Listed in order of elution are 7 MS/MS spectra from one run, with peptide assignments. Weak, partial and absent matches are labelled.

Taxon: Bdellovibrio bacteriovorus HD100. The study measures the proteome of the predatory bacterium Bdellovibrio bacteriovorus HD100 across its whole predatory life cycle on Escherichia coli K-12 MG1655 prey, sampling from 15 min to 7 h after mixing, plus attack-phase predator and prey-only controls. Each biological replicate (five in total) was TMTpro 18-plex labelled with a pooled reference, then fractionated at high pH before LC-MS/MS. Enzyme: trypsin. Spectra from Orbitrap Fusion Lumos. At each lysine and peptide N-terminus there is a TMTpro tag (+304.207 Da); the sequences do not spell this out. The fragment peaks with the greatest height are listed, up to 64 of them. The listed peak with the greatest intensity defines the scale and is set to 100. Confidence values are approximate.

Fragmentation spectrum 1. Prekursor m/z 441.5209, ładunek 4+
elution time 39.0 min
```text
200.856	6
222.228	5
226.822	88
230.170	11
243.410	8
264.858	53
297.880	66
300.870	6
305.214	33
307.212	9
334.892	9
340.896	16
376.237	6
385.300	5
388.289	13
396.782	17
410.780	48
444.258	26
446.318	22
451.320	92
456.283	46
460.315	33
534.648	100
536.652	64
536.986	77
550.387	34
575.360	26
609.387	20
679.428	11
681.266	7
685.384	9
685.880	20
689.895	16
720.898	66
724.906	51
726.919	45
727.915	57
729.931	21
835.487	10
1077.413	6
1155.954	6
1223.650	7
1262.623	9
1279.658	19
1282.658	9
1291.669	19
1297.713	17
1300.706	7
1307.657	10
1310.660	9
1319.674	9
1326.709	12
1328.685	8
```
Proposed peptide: unknown

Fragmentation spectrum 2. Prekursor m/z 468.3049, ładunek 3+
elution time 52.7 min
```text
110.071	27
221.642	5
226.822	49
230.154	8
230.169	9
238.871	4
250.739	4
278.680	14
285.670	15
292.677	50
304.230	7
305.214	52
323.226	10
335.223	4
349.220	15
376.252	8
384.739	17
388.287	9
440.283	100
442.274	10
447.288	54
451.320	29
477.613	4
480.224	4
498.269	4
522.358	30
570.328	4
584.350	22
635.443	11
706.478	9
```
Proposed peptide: AHALIAAK (tentative, 55%) or AHALAIAK (doubtful, 10%)
Two adjacent residues could be the other way round.
Fragment annotation, assuming the first:
ion	m/z
Imm-H	110.071
b(3) 2+	292.677
tag ion	305.214
b(4) 2+	349.220
b(1)	376.252
y(1)	451.320
y(2)	522.358
b(3)	584.350
y(4)	706.478

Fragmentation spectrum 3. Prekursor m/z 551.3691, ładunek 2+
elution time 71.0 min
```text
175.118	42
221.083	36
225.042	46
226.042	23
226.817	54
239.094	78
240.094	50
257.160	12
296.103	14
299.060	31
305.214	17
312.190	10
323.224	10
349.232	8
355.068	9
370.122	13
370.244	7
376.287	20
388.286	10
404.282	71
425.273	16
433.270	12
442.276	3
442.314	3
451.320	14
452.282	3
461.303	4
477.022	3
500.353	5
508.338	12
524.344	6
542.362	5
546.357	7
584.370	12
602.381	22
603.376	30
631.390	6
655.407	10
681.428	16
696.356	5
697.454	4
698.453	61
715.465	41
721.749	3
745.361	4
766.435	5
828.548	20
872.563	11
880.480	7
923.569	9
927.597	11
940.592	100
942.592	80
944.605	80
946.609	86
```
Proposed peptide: VPTLLVR (leaning, 70%)
Fragment annotation:
ion	m/z
y(1)	175.118
y(2)-NH3	257.160
tag ion	305.214
internal PTL	312.190
y(3)-NH3	370.244
a(1)	376.287
b(1)	404.282
internal PTLL	425.273
y(4)	500.353
internal PTLLV	524.344
prec-H2O 2+	542.362
b(3)-H2O	584.370
b(3)	602.381
y(6)-NH3	681.428
b(4)-H2O	697.454
y(6)	698.453
b(4)	715.465
b(5)	828.548

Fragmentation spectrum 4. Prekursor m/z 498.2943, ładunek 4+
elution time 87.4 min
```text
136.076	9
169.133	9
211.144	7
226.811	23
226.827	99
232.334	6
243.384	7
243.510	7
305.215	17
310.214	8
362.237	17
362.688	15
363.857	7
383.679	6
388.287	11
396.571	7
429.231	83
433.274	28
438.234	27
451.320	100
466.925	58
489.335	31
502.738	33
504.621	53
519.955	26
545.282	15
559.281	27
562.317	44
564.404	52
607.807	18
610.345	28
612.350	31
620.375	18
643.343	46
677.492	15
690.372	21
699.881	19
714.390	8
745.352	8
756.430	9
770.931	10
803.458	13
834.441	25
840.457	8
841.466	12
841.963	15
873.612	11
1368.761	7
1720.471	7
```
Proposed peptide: unknown

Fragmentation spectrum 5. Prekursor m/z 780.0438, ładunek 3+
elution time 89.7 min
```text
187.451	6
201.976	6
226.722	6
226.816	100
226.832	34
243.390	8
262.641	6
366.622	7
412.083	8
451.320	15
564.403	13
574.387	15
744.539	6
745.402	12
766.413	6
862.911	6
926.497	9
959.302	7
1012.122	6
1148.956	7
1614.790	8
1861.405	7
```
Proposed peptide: no confident match

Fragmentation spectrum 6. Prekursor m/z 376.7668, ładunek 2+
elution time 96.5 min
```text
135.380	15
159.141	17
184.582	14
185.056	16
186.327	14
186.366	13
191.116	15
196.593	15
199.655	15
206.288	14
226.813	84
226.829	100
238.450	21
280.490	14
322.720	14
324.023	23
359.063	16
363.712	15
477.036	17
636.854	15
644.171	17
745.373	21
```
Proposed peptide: no peptide assigned

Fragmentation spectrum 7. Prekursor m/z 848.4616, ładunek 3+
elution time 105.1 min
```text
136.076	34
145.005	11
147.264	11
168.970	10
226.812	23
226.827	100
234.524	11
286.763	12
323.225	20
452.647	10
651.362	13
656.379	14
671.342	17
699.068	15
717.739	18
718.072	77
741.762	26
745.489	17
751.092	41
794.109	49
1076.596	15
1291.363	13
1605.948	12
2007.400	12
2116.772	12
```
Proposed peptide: unidentified